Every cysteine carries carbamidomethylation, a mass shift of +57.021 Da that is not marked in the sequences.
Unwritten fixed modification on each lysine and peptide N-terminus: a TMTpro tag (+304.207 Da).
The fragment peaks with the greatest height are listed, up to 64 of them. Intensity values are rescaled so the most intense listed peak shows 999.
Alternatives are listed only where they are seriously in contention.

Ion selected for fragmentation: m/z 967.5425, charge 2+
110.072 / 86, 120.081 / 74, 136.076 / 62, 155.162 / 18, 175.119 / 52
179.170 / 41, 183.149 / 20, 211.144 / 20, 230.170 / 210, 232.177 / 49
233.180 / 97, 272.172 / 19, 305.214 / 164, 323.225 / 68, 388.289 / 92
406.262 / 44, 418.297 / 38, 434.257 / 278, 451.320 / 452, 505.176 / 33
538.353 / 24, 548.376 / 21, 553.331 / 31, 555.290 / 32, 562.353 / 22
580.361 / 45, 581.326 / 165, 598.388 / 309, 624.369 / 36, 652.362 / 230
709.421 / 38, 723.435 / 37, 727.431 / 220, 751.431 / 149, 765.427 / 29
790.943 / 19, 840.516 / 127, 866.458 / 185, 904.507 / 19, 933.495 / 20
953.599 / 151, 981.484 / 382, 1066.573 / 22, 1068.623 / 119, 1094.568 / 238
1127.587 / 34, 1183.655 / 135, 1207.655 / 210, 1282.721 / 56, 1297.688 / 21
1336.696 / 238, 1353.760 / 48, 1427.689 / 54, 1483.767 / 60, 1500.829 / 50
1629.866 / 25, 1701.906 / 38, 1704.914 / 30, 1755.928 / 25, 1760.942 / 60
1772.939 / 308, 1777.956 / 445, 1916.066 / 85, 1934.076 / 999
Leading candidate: EFAVDDLLEFK (almost certain)
Monoisotopic mass: 1933.0694 Da
Precursor error: +0.6 ppm
Share of listed intensity explained: 70%
Protein's organism: Python bivittatus
Residues whose order the peaks leave open: none
Peak identities:
120.081,immonium F
305.214,tag ion
406.262,a1
434.257,b1
451.320,y1
553.331,a2
581.326,b2
598.388,y2
624.369,a3
652.362,b3
709.421,y3-H2O
723.435,a4
727.431,y3
751.431,b4
840.516,y4
866.458,b5
953.599,y5
981.484,b6
1066.573,a7
1068.623,y6
1094.568,b7
1183.655,y7
1207.655,b8
1282.721,y8
1336.696,b9
1353.760,y9
1483.767,b10
1500.829,y10
1934.076,precursor

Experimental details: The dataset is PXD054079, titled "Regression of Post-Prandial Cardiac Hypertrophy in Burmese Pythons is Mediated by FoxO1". Species of origin: Python bivittatus. Sample details: material: heart ventricle tissue; mixed: pooled feeding timepoints (TMT multiplex). Proteins were cut into peptides with trypsin. The mass spectrometer used for acquisition was Q Exactive HF-X. Where isotope peaks gave a fragment's charge, it was converted to its singly charged m/z.